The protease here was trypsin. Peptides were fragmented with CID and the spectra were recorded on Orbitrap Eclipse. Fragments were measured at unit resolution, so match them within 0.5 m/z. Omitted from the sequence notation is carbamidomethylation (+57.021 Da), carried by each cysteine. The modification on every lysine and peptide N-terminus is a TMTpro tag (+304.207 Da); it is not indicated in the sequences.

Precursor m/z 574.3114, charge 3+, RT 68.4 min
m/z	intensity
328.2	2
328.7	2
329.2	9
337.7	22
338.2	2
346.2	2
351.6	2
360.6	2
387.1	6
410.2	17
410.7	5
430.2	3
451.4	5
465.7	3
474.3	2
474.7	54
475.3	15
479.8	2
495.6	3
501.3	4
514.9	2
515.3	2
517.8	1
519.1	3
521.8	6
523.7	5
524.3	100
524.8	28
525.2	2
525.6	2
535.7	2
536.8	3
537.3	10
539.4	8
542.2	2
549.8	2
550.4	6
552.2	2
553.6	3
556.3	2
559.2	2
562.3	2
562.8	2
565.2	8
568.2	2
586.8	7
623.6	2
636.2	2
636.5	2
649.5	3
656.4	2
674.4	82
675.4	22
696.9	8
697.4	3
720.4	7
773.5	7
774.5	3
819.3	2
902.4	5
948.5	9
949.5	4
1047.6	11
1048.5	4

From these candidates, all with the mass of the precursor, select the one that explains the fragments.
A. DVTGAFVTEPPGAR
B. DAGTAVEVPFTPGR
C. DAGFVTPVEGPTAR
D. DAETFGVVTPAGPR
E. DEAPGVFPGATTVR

DAGTAVEVPFTPGR, listed as B. Number of matched b and y ions: 1 for A, 15 for B, 1 for C, 2 for D and 5 for E.

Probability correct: 99%
Annotated peaks: 329.2 y3+, 430.2 y4+, 674.4 y6+, 337.7 y6++, 773.5 y7+, 387.1 y7++, 902.4 y8+, 501.3 y9++, 537.3 y10++, 649.5 b4+, 720.4 b5+, 410.2 b6++, 948.5 b7+, 474.7 b7++, 1047.6 b8+, 524.3 b8++, 696.9 b11++, 656.4 y6-H2O+, 675.4 y6+ isotope, 774.5 y7+ isotope, 949.5 b7+ isotope, 1048.5 b8+ isotope